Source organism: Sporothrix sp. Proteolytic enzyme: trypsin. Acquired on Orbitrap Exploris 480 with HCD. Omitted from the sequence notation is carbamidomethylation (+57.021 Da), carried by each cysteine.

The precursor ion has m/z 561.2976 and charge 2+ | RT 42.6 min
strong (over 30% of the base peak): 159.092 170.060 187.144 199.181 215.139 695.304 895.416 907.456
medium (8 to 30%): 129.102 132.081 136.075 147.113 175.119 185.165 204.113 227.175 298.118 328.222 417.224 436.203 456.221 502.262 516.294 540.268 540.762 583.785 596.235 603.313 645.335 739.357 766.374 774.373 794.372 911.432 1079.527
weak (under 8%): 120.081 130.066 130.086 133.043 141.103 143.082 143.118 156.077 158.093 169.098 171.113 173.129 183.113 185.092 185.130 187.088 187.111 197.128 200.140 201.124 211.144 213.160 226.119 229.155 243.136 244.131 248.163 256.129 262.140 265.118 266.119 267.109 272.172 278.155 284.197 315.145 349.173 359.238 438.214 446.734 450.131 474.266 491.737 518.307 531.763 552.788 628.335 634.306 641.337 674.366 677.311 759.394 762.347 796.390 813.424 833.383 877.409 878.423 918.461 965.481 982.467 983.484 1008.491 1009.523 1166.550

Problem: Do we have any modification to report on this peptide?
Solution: None to report.

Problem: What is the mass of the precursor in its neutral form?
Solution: 1120.581 Da, i.e. (m/z − 1.00728) × 2.

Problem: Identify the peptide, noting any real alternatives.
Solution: TLLVVCSSDK [99%]

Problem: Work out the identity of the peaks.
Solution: 129.10 is y1-H2O, 130.09 is y1-NH3, 133.04 is imm(C(cam)), 147.11 is y1, 187.14 is a2, 197.13 is b2-H2O, 215.14 is b2, 244.13 is y2-H2O, 262.14 is y2, 328.22 is b3, 349.17 is y3, 436.20 is y4, 450.13 is internal-CSSD, 502.26 is y9-NH3^2, 552.79 is p-NH3^2, 596.24 is y5, 695.30 is y6, 794.37 is y7, 907.46 is y8

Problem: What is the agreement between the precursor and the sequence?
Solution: The theoretical value, m/z 561.2972, yields a relative error of +0.7 ppm.